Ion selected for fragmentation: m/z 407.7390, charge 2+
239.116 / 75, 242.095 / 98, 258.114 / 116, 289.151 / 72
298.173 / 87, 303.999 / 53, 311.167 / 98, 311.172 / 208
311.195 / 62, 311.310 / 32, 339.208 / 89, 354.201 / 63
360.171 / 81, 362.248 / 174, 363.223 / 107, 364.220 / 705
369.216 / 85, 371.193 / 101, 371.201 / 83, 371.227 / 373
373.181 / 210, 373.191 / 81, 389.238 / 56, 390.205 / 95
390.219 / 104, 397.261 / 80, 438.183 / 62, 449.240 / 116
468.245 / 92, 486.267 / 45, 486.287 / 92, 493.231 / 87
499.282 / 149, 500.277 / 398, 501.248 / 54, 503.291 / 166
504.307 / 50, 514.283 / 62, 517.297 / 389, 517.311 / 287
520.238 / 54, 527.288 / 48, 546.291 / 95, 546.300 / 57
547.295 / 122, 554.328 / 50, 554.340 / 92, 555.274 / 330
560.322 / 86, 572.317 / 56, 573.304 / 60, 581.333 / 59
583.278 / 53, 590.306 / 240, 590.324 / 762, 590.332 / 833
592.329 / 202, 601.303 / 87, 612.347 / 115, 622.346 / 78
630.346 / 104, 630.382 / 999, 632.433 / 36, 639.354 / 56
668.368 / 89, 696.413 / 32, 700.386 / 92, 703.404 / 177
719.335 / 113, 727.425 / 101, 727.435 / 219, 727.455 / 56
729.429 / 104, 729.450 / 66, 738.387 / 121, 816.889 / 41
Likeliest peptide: SPIQEIK, confident, 99%
Mods: none
Formula: C36H63N9O12
Calculated mass: 813.4596 Da
Mass error: +4.7 ppm
Matched intensity: 35%
Residues whose order the peaks leave open: none
Labelled peaks:
389.24: y3
517.30: y4
630.38: y5
727.44: y6
364.22: y6++
298.17: b3
555.27: b5
668.37: b6
371.23: y3-H2O
499.28: y4-H2O
500.28: y4-NH3
371.19: int. IQE
468.25: int. PIQE

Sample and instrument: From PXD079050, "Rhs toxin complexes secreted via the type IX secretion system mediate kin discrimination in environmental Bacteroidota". The sample comes from Chryseobacterium nematophagum. Cleaved with trypsin. Note that the instrument was timsTOF HT.